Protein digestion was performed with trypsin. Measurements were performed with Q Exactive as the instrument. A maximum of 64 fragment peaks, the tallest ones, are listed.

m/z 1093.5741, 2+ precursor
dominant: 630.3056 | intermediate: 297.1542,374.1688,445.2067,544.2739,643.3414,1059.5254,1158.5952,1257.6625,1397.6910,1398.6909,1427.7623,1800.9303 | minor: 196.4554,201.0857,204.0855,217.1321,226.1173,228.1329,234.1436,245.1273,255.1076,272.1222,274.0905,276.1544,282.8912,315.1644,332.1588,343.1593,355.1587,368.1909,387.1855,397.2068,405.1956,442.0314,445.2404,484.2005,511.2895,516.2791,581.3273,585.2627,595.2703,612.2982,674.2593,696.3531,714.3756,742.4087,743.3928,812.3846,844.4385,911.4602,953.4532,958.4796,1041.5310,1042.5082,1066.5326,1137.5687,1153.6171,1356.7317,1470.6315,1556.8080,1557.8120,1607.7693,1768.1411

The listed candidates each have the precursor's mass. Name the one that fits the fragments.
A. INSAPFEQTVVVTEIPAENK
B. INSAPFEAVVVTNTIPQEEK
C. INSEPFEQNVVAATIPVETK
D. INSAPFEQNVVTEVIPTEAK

The answer is B, INSAPFEAVVVTNTIPQEEK. For the b and y ions, the match counts are 5 for A, 14 for B, 2 for C and 5 for D.

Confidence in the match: 99%
Matched peaks:
201.09	int EA
217.13	int PF-CO
226.12	int PQ
228.13	b2
245.13	int PF
276.15	y2
297.15	b3-H2O
315.16	b3
355.16	int PQE
368.19	b4-H2O
374.17	int PFE
387.19	y3-H2O
405.20	y3
445.21	int APFE
484.20	int PQEE
544.27	int PFEAV
612.30	y5-H2O
630.31	y5
643.34	int PFEAVV
743.39	y6
812.38	b8-H2O
844.44	y7
911.46	b9-H2O
958.48	y8
1042.51	y9-NH3
1059.53	y9
1158.60	y10
1257.66	y11
1356.73	y12
1427.76	y13
1800.93	y16
Likely interfering peptide: AAEATDDIPYAIAADDAIYSK/2 at m/z 1092.52, with y2 234.14, b3 272.12, b4 343.16, y3 397.21, y5 581.33, b7 674.26, y6 696.35, y9 953.45, y10 1066.53, y11 1137.57, y13 1397.69